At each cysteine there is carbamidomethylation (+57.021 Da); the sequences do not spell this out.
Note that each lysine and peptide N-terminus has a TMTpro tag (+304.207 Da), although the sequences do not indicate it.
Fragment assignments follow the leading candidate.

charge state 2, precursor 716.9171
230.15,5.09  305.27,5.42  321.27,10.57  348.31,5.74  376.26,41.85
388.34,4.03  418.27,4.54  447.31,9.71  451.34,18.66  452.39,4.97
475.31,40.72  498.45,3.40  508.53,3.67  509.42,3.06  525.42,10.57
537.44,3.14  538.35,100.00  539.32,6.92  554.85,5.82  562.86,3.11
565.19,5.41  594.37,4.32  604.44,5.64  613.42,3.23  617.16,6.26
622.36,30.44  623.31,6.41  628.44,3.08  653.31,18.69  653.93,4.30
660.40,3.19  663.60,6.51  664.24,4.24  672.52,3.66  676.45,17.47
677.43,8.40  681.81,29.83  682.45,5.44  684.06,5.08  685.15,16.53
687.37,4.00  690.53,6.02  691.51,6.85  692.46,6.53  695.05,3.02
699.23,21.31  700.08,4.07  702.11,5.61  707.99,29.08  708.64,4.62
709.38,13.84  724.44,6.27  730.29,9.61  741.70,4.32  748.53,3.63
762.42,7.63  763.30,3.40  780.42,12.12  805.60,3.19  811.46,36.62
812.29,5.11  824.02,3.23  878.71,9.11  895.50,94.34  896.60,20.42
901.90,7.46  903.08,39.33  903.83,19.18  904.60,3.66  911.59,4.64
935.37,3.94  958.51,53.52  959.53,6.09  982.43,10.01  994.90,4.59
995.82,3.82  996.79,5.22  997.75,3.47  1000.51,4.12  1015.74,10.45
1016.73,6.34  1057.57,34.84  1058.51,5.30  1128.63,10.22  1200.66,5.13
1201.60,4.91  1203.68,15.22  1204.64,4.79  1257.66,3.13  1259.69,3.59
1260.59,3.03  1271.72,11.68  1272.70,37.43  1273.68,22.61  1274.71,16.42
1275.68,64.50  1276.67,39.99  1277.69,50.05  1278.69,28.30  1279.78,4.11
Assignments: [(451.34, "y1+"), (538.35, "y2+"), (653.31, "y3+"), (724.44, "y4+"), (811.46, "y5+"), (958.51, "y6+"), (1057.57, "y7+"), (376.26, "b1+"), (475.31, "b2+"), (622.36, "b3+"), (709.38, "b4+"), (780.42, "b5+"), (895.50, "b6+"), (982.43, "b7+"), (604.44, "b3-H2O+"), (762.42, "b5-H2O+"), (348.31, "a1+"), (447.31, "a2+"), (594.37, "a3+"), (707.99, "prec-H2O++"), (452.39, "y1+ 13C"), (539.32, "y2+ 13C"), (623.31, "b3+ 13C"), (763.30, "b5-H2O+ 13C"), (812.29, "y5+ 13C"), (896.60, "b6+ 13C"), (959.53, "y6+ 13C"), (1058.51, "y7+ 13C")]
Match: AVFSADSK
Chance of being right: 99%
Close rivals: none
Mass error: -1.6 ppm
Explained intensity: 47%
Backbone bonds with an ion: 7 of 7
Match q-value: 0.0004
Protein: WD repeat-containing protein 75 (WDR75, Q8IWA0)
Residues: 22-29

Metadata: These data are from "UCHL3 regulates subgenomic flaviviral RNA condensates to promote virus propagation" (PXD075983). Source species: Homo sapiens. Conditions of this sample: strain: HEK293; material: streptavidin pulldown of cell lysate; extract: biotinylated proteins (BASU proximity labelling, streptavidin enrichment); mixed conditions: ZIKV sfRNA-BoxB or control RNA motif, Zika virus or mock infection. Digestion: trypsin. These are CID spectra acquired on Q Exactive HF. Fragment tolerance: 0.5 m/z.